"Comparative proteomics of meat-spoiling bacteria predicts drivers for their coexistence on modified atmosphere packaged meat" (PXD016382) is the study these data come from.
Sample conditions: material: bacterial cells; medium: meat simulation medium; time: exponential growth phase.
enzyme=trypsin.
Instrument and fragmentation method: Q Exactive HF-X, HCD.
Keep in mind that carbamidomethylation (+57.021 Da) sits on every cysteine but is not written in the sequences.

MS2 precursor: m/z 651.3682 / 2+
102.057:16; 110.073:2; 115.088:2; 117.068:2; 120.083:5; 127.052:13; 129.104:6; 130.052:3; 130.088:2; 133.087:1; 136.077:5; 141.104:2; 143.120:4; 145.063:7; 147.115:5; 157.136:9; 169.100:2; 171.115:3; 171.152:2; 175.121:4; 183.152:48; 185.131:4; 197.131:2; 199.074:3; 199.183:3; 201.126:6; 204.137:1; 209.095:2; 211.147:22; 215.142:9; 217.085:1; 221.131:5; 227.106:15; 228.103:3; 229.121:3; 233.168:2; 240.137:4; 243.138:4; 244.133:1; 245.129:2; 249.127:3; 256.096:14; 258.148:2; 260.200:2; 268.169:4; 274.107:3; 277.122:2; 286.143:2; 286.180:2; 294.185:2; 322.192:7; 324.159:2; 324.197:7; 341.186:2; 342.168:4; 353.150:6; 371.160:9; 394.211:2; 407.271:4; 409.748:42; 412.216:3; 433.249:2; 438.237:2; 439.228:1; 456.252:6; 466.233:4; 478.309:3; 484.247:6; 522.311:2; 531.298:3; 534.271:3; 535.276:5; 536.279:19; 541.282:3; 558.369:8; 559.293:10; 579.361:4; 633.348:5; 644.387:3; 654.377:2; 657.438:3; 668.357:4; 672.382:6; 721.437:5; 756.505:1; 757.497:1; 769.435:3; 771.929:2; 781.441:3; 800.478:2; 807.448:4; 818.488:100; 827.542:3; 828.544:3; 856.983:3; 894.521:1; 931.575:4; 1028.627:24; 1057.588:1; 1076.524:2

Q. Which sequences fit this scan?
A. GSEPIPAATAFIK (99%)

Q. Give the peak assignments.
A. 102.057 = immonium E, 117.068 = a2, 120.083 = immonium F, 127.052 = b2-H2O, 129.104 = y1-H2O, 130.088 = y1-NH3, 141.104 = PA-CO internal, 145.063 = b2, 147.115 = y1, 169.100 = PA internal, 183.152 = PI-CO internal, 199.074 = SE-H2O internal, 209.095 = EP-H2O internal, 211.147 = PI internal, 217.085 = SE internal, 227.106 = EP internal, 240.137 = PAA internal, 244.133 = AAT internal, 256.096 = b3-H2O, 260.200 = y2, 274.107 = b3, 341.186 = PAAT internal, 353.150 = b4-H2O, 371.160 = b4, 407.271 = y3, 409.748 = y8²⁺, 433.249 = TAFI internal, 456.252 = a5, 466.233 = b5-H2O, 478.309 = y4, 484.247 = b5, 559.293 = PAATAF internal, 579.361 = y5, 721.437 = y7, 800.478 = y8-H2O, 818.488 = y8, 931.575 = y9, 1028.627 = y10

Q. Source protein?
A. TIGR01457 family HAD-type hydrolase (RAK27_00065, A0AAW9K3X3, Carnobacterium maltaromaticum), residues 17 to 29.

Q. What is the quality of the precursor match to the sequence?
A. Error +14.7 ppm vs. calculated m/z 651.3586.

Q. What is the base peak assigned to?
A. That's y8 at m/z 818.488, in other words the last 8 residues (PAATAFIK), charge 1+.

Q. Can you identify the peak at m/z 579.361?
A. mz=579.361; ion=y5; description=the last 5 residues (TAFIK), charge 1+